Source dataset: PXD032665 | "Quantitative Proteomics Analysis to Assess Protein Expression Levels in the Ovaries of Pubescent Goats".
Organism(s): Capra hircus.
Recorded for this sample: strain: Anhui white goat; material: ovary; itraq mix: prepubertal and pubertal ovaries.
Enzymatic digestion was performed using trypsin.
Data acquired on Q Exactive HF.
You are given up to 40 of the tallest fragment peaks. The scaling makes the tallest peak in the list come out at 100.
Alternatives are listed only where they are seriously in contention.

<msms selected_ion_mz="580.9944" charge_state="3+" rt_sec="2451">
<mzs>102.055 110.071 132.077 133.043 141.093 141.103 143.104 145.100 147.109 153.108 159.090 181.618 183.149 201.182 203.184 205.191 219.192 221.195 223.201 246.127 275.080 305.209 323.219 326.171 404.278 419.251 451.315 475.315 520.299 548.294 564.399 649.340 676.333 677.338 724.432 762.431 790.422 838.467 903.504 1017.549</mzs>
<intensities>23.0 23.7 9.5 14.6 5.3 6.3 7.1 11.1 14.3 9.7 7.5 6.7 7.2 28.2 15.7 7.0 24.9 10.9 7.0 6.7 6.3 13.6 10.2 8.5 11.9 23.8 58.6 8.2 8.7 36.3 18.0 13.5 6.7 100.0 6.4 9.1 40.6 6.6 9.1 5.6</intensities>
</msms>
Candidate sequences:
  (itraq8)-NEEILNC(cam)LK(itraq8), 99%
PTMs: an iTRAQ 8-plex tag on the N-terminus, carbamidomethylation on C7 and an iTRAQ 8-plex tag on K9
Chemical formula: C61[13C]14H129N19[15N]2O23S
Precursor mass error: -5.0 ppm
Intensity explained: 61%
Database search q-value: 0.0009
Fragment assignments: 102.055 -> imm. E; 133.043 -> imm. C(cam); 275.080 -> int(NC(cam)); 305.209 -> cleaved tag; 419.251 -> b1; 451.315 -> y1; 520.299 -> a2; 548.294 -> b2; 564.399 -> y2; 649.340 -> a3; 677.338 -> b3; 724.432 -> y3; 762.431 -> a4; 790.422 -> b4; 838.467 -> y4; 903.504 -> b5; 1017.549 -> b6